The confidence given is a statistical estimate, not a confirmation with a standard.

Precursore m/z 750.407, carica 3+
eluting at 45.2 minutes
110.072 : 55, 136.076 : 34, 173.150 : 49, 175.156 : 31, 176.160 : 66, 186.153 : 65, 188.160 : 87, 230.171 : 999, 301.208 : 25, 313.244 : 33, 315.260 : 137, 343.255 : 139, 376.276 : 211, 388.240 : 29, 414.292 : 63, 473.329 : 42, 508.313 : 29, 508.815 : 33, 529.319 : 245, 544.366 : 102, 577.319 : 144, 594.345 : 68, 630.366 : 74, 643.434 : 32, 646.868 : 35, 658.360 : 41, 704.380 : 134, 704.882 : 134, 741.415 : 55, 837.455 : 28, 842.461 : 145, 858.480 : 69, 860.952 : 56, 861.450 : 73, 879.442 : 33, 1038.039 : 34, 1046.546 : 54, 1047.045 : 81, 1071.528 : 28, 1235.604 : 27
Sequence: (tmt)-IADEK(tmt)YNDTFW(diox)K(tmt)
Assignment confidence: fairly high
Modified residues: a TMT 6/10/11-plex tag on the N-terminus, a TMT 6/10/11-plex tag on K5, dioxidation on W11 and a TMT 6/10/11-plex tag on K12
Chemical formula: C95[13C]12H160N19[15N]3O30
Monoisotopic mass: 2248.1984 Da
Order taken from the database: none
Matched peaks: 376.276 y1 +K(tmt) | 594.345 y2 +W(diox) | 741.415 y3 +F | 842.461 y4 +T | 1071.528 y6 +ND | 860.952 y9++ +EK(tmt)Y | 343.255 b1 +(tmt)-I | 414.292 b2 +A | 529.319 b3 +D | 658.360 b4 +E | 508.313 b5++ +K(tmt) | 646.868 b7++ +YN | 704.380 b8++ +D | 577.319 y2-NH3 | 315.260 a1 | 630.366 a4 | 136.076 imm Y | 230.171 cleaved tag | 508.815 b5++ M+1 | 704.882 b8++ M+1 | 861.450 y9++ M+1

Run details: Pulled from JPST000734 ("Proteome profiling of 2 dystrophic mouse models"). Species of origin: Mus musculus. Conditions of this sample: strain: C57BL/6 background; material: tibialis anterior muscle; health: mixed: healthy and Duchenne muscular dystrophy models; time: 16 weeks of age; multiplexed genotypes: wild type, mdx, mdx52 (3 mice each); fraction: IEF fraction 53. Proteins were proteolysed with trypsin. Instrument = Q Exactive; fragmentation = HCD.